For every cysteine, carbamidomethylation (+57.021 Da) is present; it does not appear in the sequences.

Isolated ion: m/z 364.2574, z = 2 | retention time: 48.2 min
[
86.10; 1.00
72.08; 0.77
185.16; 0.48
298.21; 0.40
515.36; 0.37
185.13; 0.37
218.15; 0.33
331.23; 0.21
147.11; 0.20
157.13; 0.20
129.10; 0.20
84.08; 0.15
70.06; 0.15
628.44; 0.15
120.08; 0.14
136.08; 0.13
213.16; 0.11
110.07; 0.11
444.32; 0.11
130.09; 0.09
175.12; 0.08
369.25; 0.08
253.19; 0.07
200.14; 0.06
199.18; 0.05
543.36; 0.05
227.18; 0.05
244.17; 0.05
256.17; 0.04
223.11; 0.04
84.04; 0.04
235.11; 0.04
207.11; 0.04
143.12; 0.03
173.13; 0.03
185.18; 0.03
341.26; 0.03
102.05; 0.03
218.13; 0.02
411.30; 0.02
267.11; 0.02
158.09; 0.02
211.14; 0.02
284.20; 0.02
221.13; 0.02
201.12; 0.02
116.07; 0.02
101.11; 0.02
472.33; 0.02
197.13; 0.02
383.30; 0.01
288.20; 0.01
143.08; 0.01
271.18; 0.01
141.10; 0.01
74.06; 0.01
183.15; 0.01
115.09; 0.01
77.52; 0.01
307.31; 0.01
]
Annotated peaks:
y1 +K 147.11
y2 +A 218.15
y3 +L 331.23
y4 +L 444.32
y5 +A 515.36
y6 +L 628.44
b2 +VL 213.16
b3 +A 284.20
y1-H2O 129.10
y1-NH3 130.09
y2-H2O 200.14
y2-NH3 201.12
a2 185.16
int. LA-CO 157.13
int. LA 185.13
int. LL-CO 199.18
int. LL 227.18
int. LAL 298.21
int. ALLA 369.25
int. LALL 411.30
imm. V 72.08
imm. K-NH3 84.08
imm. L/I 86.10
imm. K 101.11
Proposed peptide: VLALLAK
Posterior probability: 0.99
Modified residues: none; Theoretical neutral mass: 726.5004 Da; Error: -0.2 ppm; Explained intensity: 79%; Cleavages seen: 6 of 6; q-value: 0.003; Order taken from the database: none

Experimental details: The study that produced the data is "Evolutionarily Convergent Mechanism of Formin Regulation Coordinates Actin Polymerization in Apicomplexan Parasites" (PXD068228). Sample organism: Toxoplasma gondii ME49. Sample details: strain: ME49; extract: in-gel tryptic digest. The digestion used trypsin. Source instrument: Orbitrap Eclipse.